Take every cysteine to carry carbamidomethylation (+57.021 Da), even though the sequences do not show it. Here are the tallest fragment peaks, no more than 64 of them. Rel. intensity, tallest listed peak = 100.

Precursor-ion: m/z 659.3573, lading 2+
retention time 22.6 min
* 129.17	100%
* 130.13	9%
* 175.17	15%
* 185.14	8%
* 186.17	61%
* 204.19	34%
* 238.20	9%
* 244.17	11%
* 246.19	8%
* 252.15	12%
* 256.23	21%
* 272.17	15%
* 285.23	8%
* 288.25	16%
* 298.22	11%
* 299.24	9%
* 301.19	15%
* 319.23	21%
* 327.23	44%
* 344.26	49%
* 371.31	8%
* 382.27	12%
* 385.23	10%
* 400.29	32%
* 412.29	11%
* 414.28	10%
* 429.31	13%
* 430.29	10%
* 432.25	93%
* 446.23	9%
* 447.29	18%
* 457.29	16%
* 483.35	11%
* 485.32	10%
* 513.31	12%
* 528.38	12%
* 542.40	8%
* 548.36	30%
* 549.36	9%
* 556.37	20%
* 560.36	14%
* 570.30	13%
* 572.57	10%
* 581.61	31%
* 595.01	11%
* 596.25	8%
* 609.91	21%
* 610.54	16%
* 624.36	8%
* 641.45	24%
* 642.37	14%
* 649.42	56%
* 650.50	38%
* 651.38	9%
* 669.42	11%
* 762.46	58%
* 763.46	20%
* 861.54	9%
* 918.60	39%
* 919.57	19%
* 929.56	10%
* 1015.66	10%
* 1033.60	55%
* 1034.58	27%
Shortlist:
  VGKDGVITTQDGK (confidence 0.99)
Mods: none | Elemental formula: C55H96N16O21 | Theoretical neutral mass: 1316.6936 Da | Share of listed intensity explained: 57% | Backbone bonds with an ion: 11 of 12 | Precursor neutral mass: 1316.700 Da | Residues the ladder does not order: G12-K13
Explained peaks:
204.19 → y2
319.23 → y3
447.29 → y4
548.36 → y5
649.42 → y6
762.46 → y7
861.54 → y8
918.60 → y9
1033.60 → y10
581.61 → y11(2+)
609.91 → y12(2+)
285.23 → b3
400.29 → b4
457.29 → b5
556.37 → b6
669.42 → b7
186.17 → y2-18
301.19 → y3-18
382.27 → b4-18
129.17 → a2
528.38 → a6
641.45 → a7
429.31 → a5 or y4-18
549.36 → y5 isotope
763.46 → y7 isotope
919.57 → y9 isotope
1034.58 → y10 isotope

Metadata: Sample: Trypanosoma brucei. Recorded for this sample: strain: procyclic form 29-13; material: mitochondrial extract; extract: streptavidin pulldown of biotinylated proteins; genotype: RESC8-TurboID, RESC14 RNAi. Peptides were generated by digestion with trypsin. Acquisition: HCD on Orbitrap Fusion Lumos. Fragment tolerance: 0.5 m/z.